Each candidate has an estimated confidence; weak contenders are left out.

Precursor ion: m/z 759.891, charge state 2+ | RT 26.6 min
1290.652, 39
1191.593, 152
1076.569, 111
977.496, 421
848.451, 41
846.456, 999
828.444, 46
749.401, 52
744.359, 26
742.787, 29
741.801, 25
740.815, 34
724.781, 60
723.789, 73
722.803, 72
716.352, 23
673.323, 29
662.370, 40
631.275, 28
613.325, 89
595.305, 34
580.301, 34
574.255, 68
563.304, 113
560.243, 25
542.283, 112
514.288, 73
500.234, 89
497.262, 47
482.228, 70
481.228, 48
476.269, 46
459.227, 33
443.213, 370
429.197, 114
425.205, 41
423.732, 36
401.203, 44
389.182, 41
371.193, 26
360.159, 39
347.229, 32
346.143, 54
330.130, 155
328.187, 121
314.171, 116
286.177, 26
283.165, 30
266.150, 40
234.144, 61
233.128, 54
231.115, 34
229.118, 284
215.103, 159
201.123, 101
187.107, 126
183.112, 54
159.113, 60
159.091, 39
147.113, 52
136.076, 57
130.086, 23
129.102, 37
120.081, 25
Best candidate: LDVDVMPSVSEISK (99%)
Modified residues: none
Elemental formula: C65H111N15O24S
Calculated mass: 1517.7647 Da
Matched intensity: 77%
Cleavages seen: 12 of 13
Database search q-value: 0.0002
Measured neutral mass: 1517.767 Da
Fragment assignments: y8+ 846.46 | y9+ 977.50 | b4+ 443.21 | b2+ 229.12 | int. DV 215.10 | int. DVD 330.13 | y11+ 1191.59 | int. SV 187.11 | b3+ 328.19 | int. VDV 314.17 | int. DVDV 429.20 | y5+ 563.30 | b5+ 542.28 | y10+ 1076.57 | a2+ 201.12 | int. PSVSE 500.23 | a5+ 514.29 | y2+ 234.14 | int. SV-CO 159.11 | int. DVM 346.14 | y7+ 749.40 | y1+ 147.11 | y8-H2O+ 828.44 | y4+ 476.27 | b4-H2O+ 425.21 | y6+ 662.37 | y12+ 1290.65 | y1-H2O+ 129.10 | y8++ 423.73 | int. VM 231.12 | y3+ 347.23 | b6+ 673.32 | int. PSVS 371.19 | y1-NH3+ 130.09

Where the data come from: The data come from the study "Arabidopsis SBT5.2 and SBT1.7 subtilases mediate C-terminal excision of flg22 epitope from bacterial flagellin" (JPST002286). Recorded for this sample: organism: Arabidopsis thaliana; strain: Columbia; material: native 2D gel piece of submerged culture medium; genotype: wild type; medium: B5 liquid medium with 1% sucrose; extract: in-gel Lys-C/trypsin digest. The enzyme used for digestion was trypsin. MS instrument: Q Exactive | fragmentation: HCD.